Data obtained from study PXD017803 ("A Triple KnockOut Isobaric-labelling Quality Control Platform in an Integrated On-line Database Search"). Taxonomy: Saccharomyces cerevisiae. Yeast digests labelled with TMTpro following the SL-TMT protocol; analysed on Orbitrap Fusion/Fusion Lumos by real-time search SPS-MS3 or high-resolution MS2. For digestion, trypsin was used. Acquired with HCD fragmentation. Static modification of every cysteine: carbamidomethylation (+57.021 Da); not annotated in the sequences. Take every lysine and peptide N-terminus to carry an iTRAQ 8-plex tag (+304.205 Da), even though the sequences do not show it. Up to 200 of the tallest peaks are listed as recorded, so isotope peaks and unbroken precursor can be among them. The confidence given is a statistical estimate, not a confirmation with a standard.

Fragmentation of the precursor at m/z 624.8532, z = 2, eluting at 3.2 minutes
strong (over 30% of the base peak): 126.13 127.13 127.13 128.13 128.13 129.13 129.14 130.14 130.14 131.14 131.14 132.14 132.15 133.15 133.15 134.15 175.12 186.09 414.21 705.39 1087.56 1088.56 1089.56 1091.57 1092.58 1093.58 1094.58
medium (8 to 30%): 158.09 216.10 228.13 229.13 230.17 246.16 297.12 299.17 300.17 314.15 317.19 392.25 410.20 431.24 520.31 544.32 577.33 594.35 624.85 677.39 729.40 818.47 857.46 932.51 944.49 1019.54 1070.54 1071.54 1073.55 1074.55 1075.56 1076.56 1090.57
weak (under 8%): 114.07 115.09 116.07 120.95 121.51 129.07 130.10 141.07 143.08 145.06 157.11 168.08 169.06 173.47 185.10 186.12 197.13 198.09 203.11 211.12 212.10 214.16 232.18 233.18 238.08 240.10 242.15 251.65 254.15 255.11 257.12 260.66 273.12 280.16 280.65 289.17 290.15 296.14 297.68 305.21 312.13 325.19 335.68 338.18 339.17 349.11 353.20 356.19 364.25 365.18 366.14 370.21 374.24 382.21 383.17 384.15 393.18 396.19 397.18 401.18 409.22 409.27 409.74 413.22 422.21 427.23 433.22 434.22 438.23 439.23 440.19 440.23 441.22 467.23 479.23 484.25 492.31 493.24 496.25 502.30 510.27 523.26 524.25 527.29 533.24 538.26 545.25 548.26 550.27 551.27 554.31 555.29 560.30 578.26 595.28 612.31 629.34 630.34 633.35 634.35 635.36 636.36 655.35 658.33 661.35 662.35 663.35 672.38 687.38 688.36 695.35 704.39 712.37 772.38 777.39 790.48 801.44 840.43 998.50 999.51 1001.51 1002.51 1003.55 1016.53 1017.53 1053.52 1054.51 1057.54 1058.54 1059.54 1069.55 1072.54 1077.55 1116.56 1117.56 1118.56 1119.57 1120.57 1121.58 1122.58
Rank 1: SQGQINAAR
Estimated confidence: 99%
Lower-ranked matches: -
PTMs: only the fixed ones
Calculated monoisotopic mass: 1247.6889 Da
Precursor mass error: +2.4 ppm
Explained intensity: 19%
Species: Saccharomyces cerevisiae
Stretches of unproven order: none
Labelled peaks: y_1 at 175.12, y_2 at 246.16, y_3 at 317.19, y_4 at 431.24, y_5 at 544.32, y_6 at 672.38, y_7 at 729.40, y_8 at 857.46, b_1 at 392.25, b_2 at 520.31, b_3 at 577.33, b_4 at 705.39, b_5 at 818.47, b_6 at 932.51, b_7 at 1003.55, y_1-H2O at 157.11, y_1-NH3 at 158.09, y_2-NH3 at 229.13, y_3-NH3 at 300.17, y_4-NH3 at 414.21, y_5-NH3 at 527.29, y_6-NH3 at 655.35, y_7-NH3 at 712.37, y_8-NH3 at 840.43, b_2-H2O at 502.30, b_3-NH3 at 560.30, b_4-H2O at 687.38, b_4-NH3 at 688.36, b_5-NH3 at 801.44, a_1 at 364.25, a_2 at 492.31, a_4 at 677.39, a_5 at 790.48, precursor++ at 624.85, NAA internal at 257.12, GQI internal at 299.17, QGQ internal at 314.15, QIN internal at 356.19, INAA internal at 370.21, GQIN internal at 413.22, QGQI internal at 427.23, tag ion at 305.21